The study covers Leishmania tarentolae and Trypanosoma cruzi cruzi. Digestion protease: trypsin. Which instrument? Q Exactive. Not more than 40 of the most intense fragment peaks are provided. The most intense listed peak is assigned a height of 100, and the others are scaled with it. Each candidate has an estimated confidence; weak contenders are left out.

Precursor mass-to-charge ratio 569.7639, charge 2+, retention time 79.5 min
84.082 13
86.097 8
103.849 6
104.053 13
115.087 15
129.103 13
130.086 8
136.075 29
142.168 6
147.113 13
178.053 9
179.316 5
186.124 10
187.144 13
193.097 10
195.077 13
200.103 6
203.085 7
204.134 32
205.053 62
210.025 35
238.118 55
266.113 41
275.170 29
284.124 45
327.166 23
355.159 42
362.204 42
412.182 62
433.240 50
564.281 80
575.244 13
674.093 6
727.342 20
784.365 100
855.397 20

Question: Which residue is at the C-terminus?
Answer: K (lysine).

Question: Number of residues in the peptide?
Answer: The peptide has 12 residues.

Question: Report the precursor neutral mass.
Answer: Using (m/z − 1.00728) × 2, the mass is 1137.513 Da.

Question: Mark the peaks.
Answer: imm(K-NH3) (84.082), imm(M) (104.053), y1-H2O (129.103), y1-NH3 (130.086), imm(Y) (136.075), y1 (147.113), y2-H2O (186.124), b2-H2O (195.077), int(AAG) (200.103), int(MA) (203.085), y2 (204.134), b3-H2O (266.113), y3 (275.170), b3 (284.124), a4 (327.166), b4 (355.159), y4 (362.204), b5 (412.182), y5 (433.240), y6 (564.281), b6 (575.244), y7 (727.342), y8 (784.365), y9 (855.397)

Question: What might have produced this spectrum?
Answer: (pyro)-QTAAGYMASAGK, probability 99%

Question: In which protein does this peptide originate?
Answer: Uncharacterized protein (C3747_58g16, A0A2V2WSF1, Trypanosoma cruzi), residues 17 to 28 (not unique: other genes encoding it, 2).